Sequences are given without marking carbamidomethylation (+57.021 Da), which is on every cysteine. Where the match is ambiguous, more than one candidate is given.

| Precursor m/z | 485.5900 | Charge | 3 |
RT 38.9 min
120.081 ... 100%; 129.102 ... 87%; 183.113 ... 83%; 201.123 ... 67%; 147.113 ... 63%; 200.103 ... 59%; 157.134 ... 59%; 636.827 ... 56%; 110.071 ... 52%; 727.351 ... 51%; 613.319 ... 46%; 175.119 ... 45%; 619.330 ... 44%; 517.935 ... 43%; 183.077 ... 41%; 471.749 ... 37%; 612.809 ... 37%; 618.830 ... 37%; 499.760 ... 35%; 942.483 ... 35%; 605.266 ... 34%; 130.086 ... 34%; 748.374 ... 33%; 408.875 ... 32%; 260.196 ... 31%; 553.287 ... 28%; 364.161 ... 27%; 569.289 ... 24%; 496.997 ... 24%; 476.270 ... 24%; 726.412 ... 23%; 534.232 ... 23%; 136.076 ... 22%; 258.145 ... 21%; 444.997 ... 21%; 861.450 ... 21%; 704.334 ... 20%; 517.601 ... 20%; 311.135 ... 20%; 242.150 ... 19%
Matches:
1. AQQALSELHTVEK picked at isotope +1	0.75
2. AQQ(+0.98)ALSELHTVEK	0.15
Protein: E3 ubiquitin-protein ligase UBR4 (UBR4, Q5T4S7); Precursor neutral mass: 1453.748 Da (M+1 peak)
Peak identities (first sequence): 147.113 (y1+); 476.270 (y4+); 726.412 (y6+); 942.483 (y8+); 471.749 (y8++); 200.103 (b2+); 129.102 (y1-H2O+); 130.086 (y1-NH3+); 258.145 (y2-H2O+); 618.830 (y11-H2O++); 619.330 (y11-NH3++); 183.077 (b2-NH3+); 311.135 (b3-NH3+); 110.071 (Imm-H)

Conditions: The sample was prepared from Homo sapiens. Protease used: trypsin. The fragments were produced by HCD.